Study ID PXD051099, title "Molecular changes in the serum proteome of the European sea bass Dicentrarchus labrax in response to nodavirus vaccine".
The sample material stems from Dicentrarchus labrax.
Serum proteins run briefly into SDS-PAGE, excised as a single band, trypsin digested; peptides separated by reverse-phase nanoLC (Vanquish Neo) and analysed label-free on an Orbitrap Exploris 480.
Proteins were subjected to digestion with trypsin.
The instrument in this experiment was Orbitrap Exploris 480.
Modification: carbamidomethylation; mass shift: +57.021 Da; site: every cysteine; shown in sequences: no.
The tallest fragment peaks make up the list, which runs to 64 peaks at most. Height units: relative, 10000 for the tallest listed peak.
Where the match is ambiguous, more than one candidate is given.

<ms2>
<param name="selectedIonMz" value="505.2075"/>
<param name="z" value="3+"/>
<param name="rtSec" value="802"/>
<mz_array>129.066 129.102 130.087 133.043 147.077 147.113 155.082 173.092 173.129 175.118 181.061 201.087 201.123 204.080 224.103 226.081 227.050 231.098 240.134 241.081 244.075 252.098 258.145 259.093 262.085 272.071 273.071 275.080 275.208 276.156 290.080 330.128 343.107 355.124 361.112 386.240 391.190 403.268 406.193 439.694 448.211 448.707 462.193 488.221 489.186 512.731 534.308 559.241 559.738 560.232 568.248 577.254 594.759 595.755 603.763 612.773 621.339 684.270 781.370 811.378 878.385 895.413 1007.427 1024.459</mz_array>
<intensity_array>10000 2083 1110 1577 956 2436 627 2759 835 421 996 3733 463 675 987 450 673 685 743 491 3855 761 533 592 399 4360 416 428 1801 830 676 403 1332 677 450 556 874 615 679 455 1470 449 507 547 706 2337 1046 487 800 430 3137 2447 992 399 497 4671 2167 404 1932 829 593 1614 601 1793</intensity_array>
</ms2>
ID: ECAEENCSMQKK (secure)
Protein: Complement C3 (LOC127354389, A0A8C4HN87)
Location: 1484-1495
Measured neutral mass: 1512.601 Da
Peak assignments:
612.77  y10++
272.07  b2-H2O+
201.09  internal-AE
568.25  y9-H2O++
173.09  internal-AE-CO
577.25  y9++
147.11  y1+
512.73  y8++
621.34  y5+
129.10  y1-H2O+
781.37  y6+
275.21  y2+
1024.46  y8+
895.41  y7+
133.04  immonium C(cam)
448.21  y7++
343.11  b3-H2O+
130.09  y1-NH3+
534.31  y4+
391.19  y6++
231.10  internal-EE-CO
290.08  b2+
403.27  y3+
1007.43  y8-NH3+
878.39  y7-NH3+
259.09  internal-EE
386.24  y3-NH3+
462.19  y11+++
603.76  y10-H2O++
241.08  internal-EE-H2O
439.69  y7-NH3++
275.08  internal-NC
684.27  y11-NH3++
330.13  internal-AEE
262.09  a2+